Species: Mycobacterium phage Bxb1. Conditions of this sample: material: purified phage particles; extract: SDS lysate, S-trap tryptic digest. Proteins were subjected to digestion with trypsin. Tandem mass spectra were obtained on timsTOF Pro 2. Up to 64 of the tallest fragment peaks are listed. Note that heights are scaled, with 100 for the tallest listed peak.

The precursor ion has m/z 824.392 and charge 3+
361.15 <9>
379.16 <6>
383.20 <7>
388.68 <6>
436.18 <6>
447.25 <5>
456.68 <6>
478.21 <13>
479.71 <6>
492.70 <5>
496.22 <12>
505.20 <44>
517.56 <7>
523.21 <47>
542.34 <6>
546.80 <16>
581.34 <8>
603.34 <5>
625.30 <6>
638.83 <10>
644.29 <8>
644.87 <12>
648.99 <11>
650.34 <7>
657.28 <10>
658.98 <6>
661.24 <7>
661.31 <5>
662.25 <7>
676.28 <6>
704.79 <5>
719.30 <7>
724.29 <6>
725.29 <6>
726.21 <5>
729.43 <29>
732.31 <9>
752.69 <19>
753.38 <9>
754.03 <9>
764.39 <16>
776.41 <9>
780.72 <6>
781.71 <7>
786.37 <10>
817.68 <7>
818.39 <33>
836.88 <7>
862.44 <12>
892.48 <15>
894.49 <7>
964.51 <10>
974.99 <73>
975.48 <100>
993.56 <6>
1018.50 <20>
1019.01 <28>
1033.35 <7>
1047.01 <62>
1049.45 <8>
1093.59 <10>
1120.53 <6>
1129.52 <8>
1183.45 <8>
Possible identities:
#1 GGTYGSPEDGFDPVTVYPEVTRK 90%
Formula: C110H163N27O38
Share of listed intensity explained: 60%
Bond coverage: 8 of 22
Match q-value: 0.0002
Protein's organism: Mycobacterium phage
Neutral mass: 2470.154 Da
Residues the ladder does not order: G1-T3, P7-D12, P13-V14, T15-V16, P18-K23
Peak annotations:
361.15 <9> b(4)-H2O
379.16 <6> b(4)
383.20 <7> n/a
388.68 <6> n/a
436.18 <6> b(5)
447.25 <5> n/a
456.68 <6> n/a
478.21 <13> n/a
479.71 <6> n/a
492.70 <5> n/a
496.22 <12> n/a
505.20 <44> b(6)-H2O
517.56 <7> n/a
523.21 <47> b(6)
542.34 <6> n/a
546.80 <16> y(9)++
581.34 <8> n/a
603.34 <5> n/a
625.30 <6> n/a
638.83 <10> n/a
644.29 <8> n/a
644.87 <12> y(11)++
648.99 <11> n/a
650.34 <7> n/a
657.28 <10> n/a
658.98 <6> n/a
661.24 <7> int. PEDGFD
661.31 <5> n/a
662.25 <7> n/a
676.28 <6> n/a
704.79 <5> n/a
719.30 <7> n/a
724.29 <6> n/a
725.29 <6> n/a
726.21 <5> n/a
729.43 <29> y(6)
732.31 <9> n/a
752.69 <19> y(20)+++
753.38 <9> n/a
754.03 <9> n/a
764.39 <16> n/a
776.41 <9> n/a
780.72 <6> n/a
781.71 <7> n/a
786.37 <10> n/a
817.68 <7> n/a
818.39 <33> prec-H2O+++
836.88 <7> n/a
862.44 <12> n/a
892.48 <15> y(7)
894.49 <7> n/a
964.51 <10> n/a
974.99 <73> y(17)++
975.48 <100> y(17)++ 13C
993.56 <6> n/a
1018.50 <20> y(18)++
1019.01 <28> y(18)++ 13C
1033.35 <7> n/a
1047.01 <62> y(19)++
1049.45 <8> n/a
1093.59 <10> n/a
1120.53 <6> n/a
1129.52 <8> n/a
1183.45 <8> b(12)